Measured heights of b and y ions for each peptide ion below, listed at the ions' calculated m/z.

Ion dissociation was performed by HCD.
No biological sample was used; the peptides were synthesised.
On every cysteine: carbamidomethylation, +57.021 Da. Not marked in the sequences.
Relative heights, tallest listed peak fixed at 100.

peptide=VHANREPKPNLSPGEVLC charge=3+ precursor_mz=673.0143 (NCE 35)
179.048 100 y1
237.135 26 b2
292.133 24 y2
308.172 8 b3
422.215 1 b4
466.757 1 b8++
572.305 2 b10++
578.316 5 b5
628.847 4 b11++
672.363 11 b12++
674.318 1 y6
707.358 14 b6
749.400 5 b14++
804.411 3 b7
813.921 19 b15++
855.436 1 y15++
863.455 8 b16++
932.506 10 b8
1143.602 2 b10
1256.686 2 b11
1343.718 2 b12

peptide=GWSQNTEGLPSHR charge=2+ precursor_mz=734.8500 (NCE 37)
175.119 38 y1
244.108 38 b2
312.178 6 y2
496.263 100 y4
666.368 60 y6
795.411 22 y7
896.458 36 y8
1010.501 35 y9
1138.560 6 y10
1225.592 23 y11

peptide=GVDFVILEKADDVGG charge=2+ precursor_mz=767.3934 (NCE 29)
133.061 22 y2
157.097 34 b2
232.129 11 y3
272.124 99 b3
347.156 1 y4
419.193 88 b4
462.183 1 y5
518.261 64 b5
533.220 2 y6
536.805 1 b10++
594.319 1 b11++
631.345 28 b6
651.832 5 b12++
661.315 40 y7
689.348 1 y13++
744.429 9 b7
790.358 50 y8
873.472 7 b8
903.442 69 y9
1001.567 2 b9
1016.526 100 y10
1072.604 7 b10
1115.594 27 y11
1187.631 9 b11
1262.663 6 y12
1302.658 58 b12
1377.690 6 y13
1401.726 3 b13

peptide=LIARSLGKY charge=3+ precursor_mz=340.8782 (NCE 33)
182.081 100 y1
227.175 4 b2
310.176 16 y2
356.229 5 b7++
367.198 10 y3
397.730 35 y7++
454.272 18 y8++
541.346 29 b5
567.314 7 y5
723.415 7 y6
794.452 22 y7

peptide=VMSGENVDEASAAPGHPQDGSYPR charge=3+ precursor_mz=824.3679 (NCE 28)
175.119 3 y1
231.116 35 b2
272.172 7 y2
318.148 9 b3
375.170 2 b4
435.235 2 y3
460.217 8 y8++
504.212 6 b5
528.747 6 y9++
579.289 26 y5
605.784 78 y11++
618.255 14 b6
641.302 29 y12++
676.821 18 y13++
694.315 3 y6
717.324 12 b7
720.337 44 y14++
755.855 37 y15++
820.377 29 y16++
822.374 4 y7
877.890 100 y17++
919.427 69 y8
927.424 30 y18++
961.393 3 b9
975.418 3 b20++
984.446 34 y19++
1032.430 4 b10
1048.967 7 y20++
1056.486 3 y9
1077.478 18 y21++
1113.507 7 y10
1120.994 75 y22++
1186.514 6 y23++
1210.560 56 y11
1281.597 9 y12
1352.634 5 y13
1439.666 5 y14

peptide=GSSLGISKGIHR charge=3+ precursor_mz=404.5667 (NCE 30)
145.061 13 b2
156.593 2 y2++
175.119 25 y1
232.093 2 b3
305.693 5 y5++
312.178 11 y2
349.209 26 y6++
405.751 9 y7++
425.262 8 y3
434.262 100 y8++
482.283 39 y4
490.804 30 y9++
534.320 38 y10++
610.378 9 y5
697.410 36 y6
867.516 12 y8

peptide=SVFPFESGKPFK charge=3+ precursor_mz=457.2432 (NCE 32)
147.113 19 y1
187.108 40 b2
294.181 10 y2
391.234 51 y3
470.250 12 y8++
518.777 100 y9++
576.350 10 y5
592.311 21 y10++
663.382 38 y6
792.425 58 y7
939.493 64 y8
1036.546 10 y9

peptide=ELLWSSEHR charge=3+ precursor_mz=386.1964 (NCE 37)
156.593 8 y2++
175.119 100 y1
243.134 4 b2
264.630 11 y4++
308.146 9 y5++
312.178 71 y2
441.220 19 y3
528.253 40 y4
615.284 99 y5
801.364 12 y6

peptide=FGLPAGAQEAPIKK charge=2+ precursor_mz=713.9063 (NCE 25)
147.113 2 y1
205.097 4 b2
275.208 2 y2
318.181 5 b3
388.292 1 y3
415.234 1 b4
471.274 1 y9++
485.345 6 y4
486.271 2 b5
506.793 1 y10++
543.293 1 b6
555.319 100 y11++
556.382 3 y5
611.861 8 y12++
614.330 1 b7
640.372 2 y13++
685.424 2 y6
742.388 1 b8
813.483 3 y7
871.431 1 b9
884.520 2 y8
941.541 7 y9
942.468 2 b10
1012.579 4 y10
1039.521 1 b11
1109.631 20 y11
1152.605 1 b12
1222.715 1 y12
1280.700 1 b13

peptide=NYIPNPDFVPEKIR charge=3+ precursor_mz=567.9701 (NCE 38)
175.119 12 y1
278.114 34 b2
288.203 3 y2
321.700 9 y5++
371.235 1 y6++
391.198 22 b3
416.298 12 y3
444.769 2 y7++
502.282 1 y8++
545.341 5 y4
550.809 23 y9++
607.830 4 y10++
642.393 100 y5
656.356 4 y11++
712.898 1 y12++
741.462 17 y6
888.530 35 y7
1003.557 15 y8
1100.610 72 y9
1214.653 6 y10
1311.706 2 y11

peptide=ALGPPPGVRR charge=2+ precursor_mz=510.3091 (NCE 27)
175.119 29 y1
185.128 7 b2
242.150 6 b3
341.211 8 y6++
389.738 61 y7++
418.248 100 y8++
474.791 10 y9++
584.363 11 y5
681.415 22 y6
835.490 10 y8
845.499 9 b9

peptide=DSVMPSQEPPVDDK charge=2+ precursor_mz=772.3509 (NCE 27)
203.066 4 b2
262.140 6 y2
302.135 57 b3
377.167 5 y3
433.175 7 b4
556.267 52 y10++
621.787 30 y11++
670.341 38 y6
799.383 6 y7
874.361 6 b8
1014.474 8 y9
1111.527 100 y10
1242.567 10 y11

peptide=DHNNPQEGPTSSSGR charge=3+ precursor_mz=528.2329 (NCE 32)
175.119 3 y1
232.140 3 y2
247.122 1 y5++
253.093 23 b2
289.620 30 b5++
297.646 1 y6++
319.172 11 y3
346.172 47 y7++
353.649 12 b6++
367.136 13 b3
374.683 6 y8++
406.204 32 y4
418.170 11 b7++
446.681 6 b8++
481.179 100 b4
493.237 61 y5
503.233 1 y10++
551.760 7 y11++
578.232 11 b5
594.284 44 y6
691.337 68 y7
706.290 23 b6
748.358 69 y8
835.333 13 b7
877.401 41 y9
892.354 18 b8
1005.460 1 y10